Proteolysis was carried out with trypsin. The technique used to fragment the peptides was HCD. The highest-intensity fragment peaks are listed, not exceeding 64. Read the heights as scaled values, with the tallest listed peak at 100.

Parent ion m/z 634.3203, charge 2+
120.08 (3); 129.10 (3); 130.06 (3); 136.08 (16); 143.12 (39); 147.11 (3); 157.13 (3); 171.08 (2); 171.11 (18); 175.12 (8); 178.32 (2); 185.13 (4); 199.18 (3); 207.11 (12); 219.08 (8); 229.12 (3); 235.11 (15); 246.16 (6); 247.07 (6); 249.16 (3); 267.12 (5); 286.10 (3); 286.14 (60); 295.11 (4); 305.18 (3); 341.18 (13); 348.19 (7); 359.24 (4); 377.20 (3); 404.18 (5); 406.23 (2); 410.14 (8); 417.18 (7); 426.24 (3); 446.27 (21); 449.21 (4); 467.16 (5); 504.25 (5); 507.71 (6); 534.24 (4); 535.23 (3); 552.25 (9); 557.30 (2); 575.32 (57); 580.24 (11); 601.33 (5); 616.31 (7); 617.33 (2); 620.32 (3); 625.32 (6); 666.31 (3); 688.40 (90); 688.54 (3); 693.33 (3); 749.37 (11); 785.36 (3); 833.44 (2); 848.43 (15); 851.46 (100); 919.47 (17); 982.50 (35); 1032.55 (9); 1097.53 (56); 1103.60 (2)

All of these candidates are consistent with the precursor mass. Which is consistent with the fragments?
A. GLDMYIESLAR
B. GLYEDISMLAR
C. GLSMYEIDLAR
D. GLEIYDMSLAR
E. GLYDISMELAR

Option A. Matches among the b and y ions: 15 for A, 5 for B, 6 for C, 6 for D and 6 for E.

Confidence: very strong, 99%
Ions assigned: immonium Y at 136.08, a2 at 143.12, int(LA-28) at 157.13, b2 at 171.11, y1 at 175.12, int(LA) at 185.13, int(DM-28) at 219.08, int(LD) at 229.12, y2 at 246.16, int(DM) at 247.07, int(MY-28) at 267.12, b3 at 286.14, int(MY) at 295.11, y3 at 359.24, int(DMY) at 410.14, b4 at 417.18, y7^2 at 426.24, y4 at 446.27, a5 at 552.25, y5-18 at 557.30, y5 at 575.32, b5 at 580.24, precursor-18^2 at 625.32, y6 at 688.40, b6 at 693.33, y7 at 851.46, y8 at 982.50, y9 at 1097.53